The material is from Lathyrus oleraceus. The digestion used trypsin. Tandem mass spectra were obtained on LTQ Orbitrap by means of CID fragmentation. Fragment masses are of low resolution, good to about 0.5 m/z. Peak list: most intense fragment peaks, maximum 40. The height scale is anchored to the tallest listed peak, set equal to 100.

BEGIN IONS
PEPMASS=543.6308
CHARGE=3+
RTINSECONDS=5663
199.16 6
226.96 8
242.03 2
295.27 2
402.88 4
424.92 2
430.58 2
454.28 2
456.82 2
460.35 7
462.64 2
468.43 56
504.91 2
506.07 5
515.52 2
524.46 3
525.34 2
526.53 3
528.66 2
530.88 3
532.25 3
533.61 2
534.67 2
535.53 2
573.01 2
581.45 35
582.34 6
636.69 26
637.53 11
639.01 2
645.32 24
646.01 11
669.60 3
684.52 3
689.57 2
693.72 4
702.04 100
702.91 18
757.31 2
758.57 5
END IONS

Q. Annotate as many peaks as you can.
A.
402.88 y7^2
460.35 y8^2 +D
524.46 y9^2 +Q
581.45 y10^2 +N
645.32 y11^2 +Q
702.04 y12^2 +I
758.57 y13^2 +L
199.16 a2
468.43 b4 or y12^3
636.69 y11-H2O^2 or y11-NH3^2

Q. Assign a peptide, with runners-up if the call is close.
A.
* LLIQNQDEMIKAGR (high, 99%)